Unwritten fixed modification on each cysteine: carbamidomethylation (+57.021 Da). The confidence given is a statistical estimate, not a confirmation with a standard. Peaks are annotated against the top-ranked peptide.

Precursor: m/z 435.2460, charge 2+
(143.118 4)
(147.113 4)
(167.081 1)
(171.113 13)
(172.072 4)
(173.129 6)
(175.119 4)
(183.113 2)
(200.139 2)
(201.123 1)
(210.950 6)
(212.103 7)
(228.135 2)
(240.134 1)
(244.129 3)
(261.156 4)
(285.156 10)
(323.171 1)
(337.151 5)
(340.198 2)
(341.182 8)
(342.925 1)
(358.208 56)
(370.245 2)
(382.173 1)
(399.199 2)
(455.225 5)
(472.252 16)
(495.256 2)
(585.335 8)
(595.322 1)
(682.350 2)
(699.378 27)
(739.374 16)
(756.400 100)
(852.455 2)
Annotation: [(147.113, "y1 +K"), (261.156, "y2 +N"), (358.208, "y3 +P"), (472.252, "y4 +N"), (585.335, "y5 +L"), (699.378, "y6 +N"), (756.400, "y7 +G"), (171.113, "b2 +IG"), (285.156, "b3 +N"), (244.129, "y2-NH3"), (340.198, "y3-H2O"), (341.182, "y3-NH3"), (455.225, "y4-NH3"), (682.350, "y6-NH3"), (739.374, "y7-NH3"), (495.256, "b5-NH3"), (143.118, "a2"), (172.072, "int. GN"), (200.139, "int. NL-CO"), (212.103, "int. NP"), (228.135, "int. NL"), (399.199, "int. GNLN")]
Match: IGNLNPNK [99%]
PTMs: none
Chemical formula: C37H64N12O12
Monoisotopic mass: 868.4767 Da
Share of listed intensity explained: 89%
Cleavages seen: 7 of 7
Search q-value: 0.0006
Organism: Mus musculus
Neutral mass: 868.477 Da

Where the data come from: Sample species: Mus musculus. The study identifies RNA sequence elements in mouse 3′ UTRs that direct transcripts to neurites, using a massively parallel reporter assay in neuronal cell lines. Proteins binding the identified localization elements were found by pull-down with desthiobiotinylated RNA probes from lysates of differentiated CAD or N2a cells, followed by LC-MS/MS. The sample: material: RNA pull-down eluate from differentiated neuronal cell lysate; extract: desthiobiotinylated RNA affinity purification. Protease for the digest: trypsin. These spectra were measured on Q Exactive HF. Multiply charged fragments may be listed at their singly charged m/z, since the data were charge-deconvoluted.